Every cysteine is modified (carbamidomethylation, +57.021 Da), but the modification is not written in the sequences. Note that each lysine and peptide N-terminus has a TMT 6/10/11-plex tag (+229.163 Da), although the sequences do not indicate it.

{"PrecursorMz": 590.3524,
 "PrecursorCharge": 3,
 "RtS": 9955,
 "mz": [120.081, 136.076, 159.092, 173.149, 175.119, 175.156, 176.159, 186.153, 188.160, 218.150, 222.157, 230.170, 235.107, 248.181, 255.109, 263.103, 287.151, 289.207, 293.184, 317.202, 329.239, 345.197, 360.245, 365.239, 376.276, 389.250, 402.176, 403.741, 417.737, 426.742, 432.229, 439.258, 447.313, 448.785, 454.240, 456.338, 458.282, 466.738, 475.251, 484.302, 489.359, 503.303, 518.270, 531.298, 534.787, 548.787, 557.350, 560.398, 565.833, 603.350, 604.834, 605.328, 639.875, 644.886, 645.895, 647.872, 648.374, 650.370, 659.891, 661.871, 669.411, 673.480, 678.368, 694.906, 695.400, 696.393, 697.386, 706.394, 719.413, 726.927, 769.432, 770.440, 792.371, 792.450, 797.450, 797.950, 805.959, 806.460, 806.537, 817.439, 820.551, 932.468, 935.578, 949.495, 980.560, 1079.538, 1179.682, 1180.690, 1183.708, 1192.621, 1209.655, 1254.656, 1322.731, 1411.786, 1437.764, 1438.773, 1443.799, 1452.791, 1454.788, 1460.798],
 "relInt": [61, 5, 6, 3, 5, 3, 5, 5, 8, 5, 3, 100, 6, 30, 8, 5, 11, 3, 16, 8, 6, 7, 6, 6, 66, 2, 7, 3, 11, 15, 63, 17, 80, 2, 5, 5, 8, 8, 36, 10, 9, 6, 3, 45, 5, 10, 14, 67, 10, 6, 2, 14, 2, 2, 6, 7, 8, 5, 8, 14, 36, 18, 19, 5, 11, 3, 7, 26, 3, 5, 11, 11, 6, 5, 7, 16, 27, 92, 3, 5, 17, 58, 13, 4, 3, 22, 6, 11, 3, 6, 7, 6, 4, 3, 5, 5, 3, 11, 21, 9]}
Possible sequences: {"SDVFRDFLLAK": "99%"}
Mods: only the fixed ones | Error: +3.7 ppm | Explained intensity: 58% | From protein: Signal-induced proliferation-associated 1-like protein 3 (SIPA1L3, O60292) | Position in protein: 789-799 | Protein's organism: Homo sapiens | Observed mass: 1768.035 Da | Stretches of unproven order: none
Fragment ions: 230.170 whole tag; 447.313 y2+; 560.398 y3+; 376.276 y1+; 432.229 b2+; 120.081 Imm-F; 932.468 b6-NH3+; 531.298 b3+; 475.251 b6++; 669.411 y9++; 1079.538 b7-NH3+; 678.368 b4+; 673.480 y4+; 820.551 y5+; 605.328 b8++; 661.871 b9++; 935.578 y6+; 417.737 b5++; 548.787 b7++; 466.738 b6-NH3++; 317.202 b1+; 697.386 b10++; 1209.655 b8+; 1192.621 b8-NH3+; 235.107 int(DF-CO); 503.303 a3+; 650.370 a4+; 817.439 b5-NH3+; 263.103 int(DF); 726.927 y10++; 949.495 b6+; 1322.731 b9+; 518.270 int(DVFR); 289.207 a1+

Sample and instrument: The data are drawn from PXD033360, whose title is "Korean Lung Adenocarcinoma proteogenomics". This sample is of Homo sapiens origin. Proteolysis was carried out with trypsin. The fragmentation method was HCD, and the measurements were made on Q Exactive.